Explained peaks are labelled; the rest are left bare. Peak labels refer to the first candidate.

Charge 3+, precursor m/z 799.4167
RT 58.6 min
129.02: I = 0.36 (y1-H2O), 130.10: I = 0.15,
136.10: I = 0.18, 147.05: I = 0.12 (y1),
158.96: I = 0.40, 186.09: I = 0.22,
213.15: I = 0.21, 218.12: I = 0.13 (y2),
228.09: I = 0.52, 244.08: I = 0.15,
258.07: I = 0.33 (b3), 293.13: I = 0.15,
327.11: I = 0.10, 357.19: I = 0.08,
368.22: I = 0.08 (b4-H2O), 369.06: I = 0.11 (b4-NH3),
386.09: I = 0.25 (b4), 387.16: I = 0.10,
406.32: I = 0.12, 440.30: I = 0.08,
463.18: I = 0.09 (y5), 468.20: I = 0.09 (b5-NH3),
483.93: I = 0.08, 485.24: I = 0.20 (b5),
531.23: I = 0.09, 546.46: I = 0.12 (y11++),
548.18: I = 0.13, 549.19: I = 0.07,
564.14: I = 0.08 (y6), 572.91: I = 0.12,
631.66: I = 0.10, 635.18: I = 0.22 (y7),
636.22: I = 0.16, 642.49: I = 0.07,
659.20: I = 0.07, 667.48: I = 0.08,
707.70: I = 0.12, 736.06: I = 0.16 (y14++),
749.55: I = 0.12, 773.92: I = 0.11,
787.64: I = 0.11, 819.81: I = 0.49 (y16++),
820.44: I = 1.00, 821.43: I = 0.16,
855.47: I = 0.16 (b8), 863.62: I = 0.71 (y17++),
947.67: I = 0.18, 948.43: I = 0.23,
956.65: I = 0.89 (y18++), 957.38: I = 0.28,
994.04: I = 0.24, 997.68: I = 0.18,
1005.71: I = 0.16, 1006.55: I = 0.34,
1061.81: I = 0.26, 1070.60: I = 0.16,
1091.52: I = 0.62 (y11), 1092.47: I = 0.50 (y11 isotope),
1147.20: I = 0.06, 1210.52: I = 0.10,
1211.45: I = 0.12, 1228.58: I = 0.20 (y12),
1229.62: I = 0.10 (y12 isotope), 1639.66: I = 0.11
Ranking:
  SAVQVWSPANQHPVFLATGTSAK, almost certain
Elemental formula: C108H166N30O32
Calculated mass: 2395.2284 Da
Mass error: -0.1 ppm
Explained intensity: 45%
Neutral mass: 2395.228 Da
Residues whose order the peaks leave open: S1-V3, N10-Q11, P13-L16, G19-S21

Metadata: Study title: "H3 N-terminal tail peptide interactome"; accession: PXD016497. Organism: Xenopus laevis. Experimental condition: material: egg extract; extract: biotinylated H3.3 N-terminal tail peptide pull-down, streptavidin beads. Protease used: trypsin. Acquired on Orbitrap Fusion with HCD. Expect fragment mass errors of up to 0.5 m/z.